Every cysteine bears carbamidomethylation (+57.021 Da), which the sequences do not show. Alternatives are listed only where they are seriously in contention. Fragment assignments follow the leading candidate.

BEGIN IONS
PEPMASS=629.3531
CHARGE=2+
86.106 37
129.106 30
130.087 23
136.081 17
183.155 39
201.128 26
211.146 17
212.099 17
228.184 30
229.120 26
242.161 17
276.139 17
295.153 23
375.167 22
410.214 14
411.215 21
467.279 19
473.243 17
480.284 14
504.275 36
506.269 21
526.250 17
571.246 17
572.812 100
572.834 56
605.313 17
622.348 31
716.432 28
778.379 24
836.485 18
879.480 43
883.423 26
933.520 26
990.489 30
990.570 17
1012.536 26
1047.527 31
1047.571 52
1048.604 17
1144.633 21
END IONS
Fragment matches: 622.35 y_5, 836.49 y_7, 467.28 y_8^2+, 990.57 y_9, 1047.57 y_10, 1144.63 y_11, 572.81 y_11^2+, 211.15 b_2, 1012.54 b_10, 130.09 y_1-17, 504.28 y_4-17
ID: LPGGPTLTFQVK
Posterior probability: 99%
Other contenders: -
Formula: C59H96N14O16
Mass error: -16.9 ppm
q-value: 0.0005
Protein: Suppressor of SWI4 1 homolog (PPAN, Q9NQ55)
Residues: 102-113
Taxon: Homo sapiens
Neutral mass: 1256.692 Da
Residues the ladder does not order: T6-L7, T8-Q10, V11-K12

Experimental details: The sample was obtained from Homo sapiens. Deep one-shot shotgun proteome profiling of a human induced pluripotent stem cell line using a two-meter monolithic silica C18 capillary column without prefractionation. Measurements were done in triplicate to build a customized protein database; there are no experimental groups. Recorded for this sample: strain: induced pluripotent stem cell line 606A1, passage 46; material: cell lysate. Digestion enzyme: trypsin. Run on TripleTOF 5600.